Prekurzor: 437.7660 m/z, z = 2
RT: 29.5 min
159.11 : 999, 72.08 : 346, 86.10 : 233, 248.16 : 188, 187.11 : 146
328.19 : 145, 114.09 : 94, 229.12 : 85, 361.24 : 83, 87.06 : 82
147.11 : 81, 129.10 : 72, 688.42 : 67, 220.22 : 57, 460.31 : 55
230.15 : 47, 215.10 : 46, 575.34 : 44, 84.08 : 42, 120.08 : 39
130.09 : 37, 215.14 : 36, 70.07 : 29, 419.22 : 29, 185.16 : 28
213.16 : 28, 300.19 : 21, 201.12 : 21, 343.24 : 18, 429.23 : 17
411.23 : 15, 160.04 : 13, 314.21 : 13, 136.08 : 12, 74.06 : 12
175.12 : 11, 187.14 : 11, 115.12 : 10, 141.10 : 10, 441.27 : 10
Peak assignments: 72.08 is imm. V, 74.06 is imm. T, 84.08 is imm. K-NH3, 86.10 is imm. L/I, 129.10 is y1-H2O, 130.09 is y1-NH3, 147.11 is y1, 159.11 is a2, 185.16 is internal-VL-CO, 187.11 is b2, 187.14 is internal-LT-CO, 201.12 is internal-LD-CO, 213.16 is internal-VL, 215.10 is internal-DV, 215.14 is internal-LT, 229.12 is internal-LD, 230.15 is y2-H2O, 248.16 is y2, 300.19 is b3, 314.21 is internal-VLT, 328.19 is internal-VLD, 343.24 is y3-H2O, 361.24 is y3, 429.23 is internal-DVLT, 441.27 is internal-LDVL, 460.31 is y4, 575.34 is y5, 688.42 is y6
First choice: SVLDVLTK
Chance of being right: 0.99
Also possible: n/a
PTMs: none | Molecular formula: C39H71N9O13 | Calculated mass: 873.5171 Da | Share of listed intensity explained: 88% | Bonds covered: 6 of 7 | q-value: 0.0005 | Source protein: Hydroxymethyldihydropterin pyrophosphokinase-dihydropteroate synthase (PF3D7_0810800, Q8IAU3) | Residues: 695-702 | Organism: Plasmodium falciparum | Measured neutral mass: 873.517 Da

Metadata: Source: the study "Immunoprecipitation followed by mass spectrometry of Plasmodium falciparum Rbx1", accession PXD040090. The sample derives from Plasmodium falciparum 3D7. The protein sample was treated with trypsin for digestion. The fragmentation method was HCD, and the measurements were made on Q Exactive HF.